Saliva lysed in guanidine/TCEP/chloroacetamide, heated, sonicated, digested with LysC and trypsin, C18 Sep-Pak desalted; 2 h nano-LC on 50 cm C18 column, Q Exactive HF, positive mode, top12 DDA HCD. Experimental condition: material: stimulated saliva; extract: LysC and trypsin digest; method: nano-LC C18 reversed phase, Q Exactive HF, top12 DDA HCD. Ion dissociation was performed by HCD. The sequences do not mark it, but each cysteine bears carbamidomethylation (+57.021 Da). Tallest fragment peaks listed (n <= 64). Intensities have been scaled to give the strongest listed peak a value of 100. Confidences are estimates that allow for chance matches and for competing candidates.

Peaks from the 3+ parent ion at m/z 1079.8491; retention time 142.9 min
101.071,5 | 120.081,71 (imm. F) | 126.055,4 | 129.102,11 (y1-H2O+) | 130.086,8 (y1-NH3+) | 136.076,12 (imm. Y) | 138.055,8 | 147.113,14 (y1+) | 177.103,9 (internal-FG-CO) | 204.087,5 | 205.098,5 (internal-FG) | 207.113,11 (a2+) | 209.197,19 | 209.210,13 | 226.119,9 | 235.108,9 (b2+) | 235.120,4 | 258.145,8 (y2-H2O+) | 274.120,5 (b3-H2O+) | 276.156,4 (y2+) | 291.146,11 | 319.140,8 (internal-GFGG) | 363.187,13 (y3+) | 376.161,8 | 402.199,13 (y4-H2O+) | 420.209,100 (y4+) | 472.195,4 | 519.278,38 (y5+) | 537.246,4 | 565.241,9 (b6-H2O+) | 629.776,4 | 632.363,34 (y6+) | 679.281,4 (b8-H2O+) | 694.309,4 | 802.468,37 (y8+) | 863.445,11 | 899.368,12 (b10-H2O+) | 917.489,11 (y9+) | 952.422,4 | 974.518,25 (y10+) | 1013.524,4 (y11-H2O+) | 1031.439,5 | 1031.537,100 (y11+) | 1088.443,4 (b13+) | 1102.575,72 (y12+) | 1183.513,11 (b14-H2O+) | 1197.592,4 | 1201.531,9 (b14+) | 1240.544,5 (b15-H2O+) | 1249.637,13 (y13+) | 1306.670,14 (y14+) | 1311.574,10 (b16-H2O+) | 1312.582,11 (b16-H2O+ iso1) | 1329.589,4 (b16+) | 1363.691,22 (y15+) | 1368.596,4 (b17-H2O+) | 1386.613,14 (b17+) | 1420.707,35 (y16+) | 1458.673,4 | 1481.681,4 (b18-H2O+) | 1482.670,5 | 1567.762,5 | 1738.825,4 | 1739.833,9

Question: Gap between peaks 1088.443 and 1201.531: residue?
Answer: The peaks are 113.088 apart, matching leucine or isoleucine (L/I) with residue mass 113.084.

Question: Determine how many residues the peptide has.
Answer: The peptide has 38 residues.

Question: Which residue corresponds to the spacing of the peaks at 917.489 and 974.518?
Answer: Here the gap is 57.029, a match for glycine (G) with its residue mass of 57.021.

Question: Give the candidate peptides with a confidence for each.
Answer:
1) SFGSGFGGGYGGGLGAGLGGGFGGGFAGGDGLLVGSEK, probability 99%

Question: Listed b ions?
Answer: b2, b13, b14, b16 and b17.

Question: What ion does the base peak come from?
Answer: The annotation at m/z 420.209 is y4+, which stands for the last 4 residues (GSEK), charge 1+.

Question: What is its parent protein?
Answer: Keratin, type I cytoskeletal 14 (KRT14, P02533), residues 79 to 116.